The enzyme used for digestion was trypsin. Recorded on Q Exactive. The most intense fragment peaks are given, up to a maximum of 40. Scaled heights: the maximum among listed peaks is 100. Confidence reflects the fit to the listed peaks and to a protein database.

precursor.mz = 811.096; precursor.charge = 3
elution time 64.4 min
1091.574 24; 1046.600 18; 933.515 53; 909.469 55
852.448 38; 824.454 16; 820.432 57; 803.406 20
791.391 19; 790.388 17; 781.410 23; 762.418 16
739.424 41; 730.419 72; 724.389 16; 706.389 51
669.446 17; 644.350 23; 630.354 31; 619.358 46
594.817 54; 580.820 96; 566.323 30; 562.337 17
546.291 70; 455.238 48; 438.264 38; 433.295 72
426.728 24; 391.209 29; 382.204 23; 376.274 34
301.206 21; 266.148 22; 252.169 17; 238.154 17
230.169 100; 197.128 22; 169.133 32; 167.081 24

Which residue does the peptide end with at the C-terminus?
It is lysine (K).

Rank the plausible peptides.
[+229.1629]-AHQGTGAGIS[+79.9663]PVILNSGEGK[+229.1629]
Assignment confidence: 99%

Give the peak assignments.
376.27 -> y1 | 433.30 -> y2 | 562.34 -> y3 | 619.36 -> y4 | 706.39 -> y5 | 820.43 -> y6 | 933.52 -> y7 | 1046.60 -> y8 | 301.21 -> b1 | 438.26 -> b2 | 566.32 -> b3 | 724.39 -> b5 | 781.41 -> b6 | 391.21 -> b6 2+ | 852.45 -> b7 | 426.73 -> b7 2+ | 909.47 -> b8 | 455.24 -> b8 2+ | 803.41 -> y6-NH3 | 382.20 -> b6-H2O 2+ | 1091.57 -> b10-H3PO4 | 546.29 -> b10-H3PO4 2+ | 594.82 -> b11-H3PO4 2+ | 644.35 -> b12-H3PO4 2+ | 824.45 -> a7 | 169.13 -> internal PV-CO | 197.13 -> internal PV | 230.17 -> cleaved tag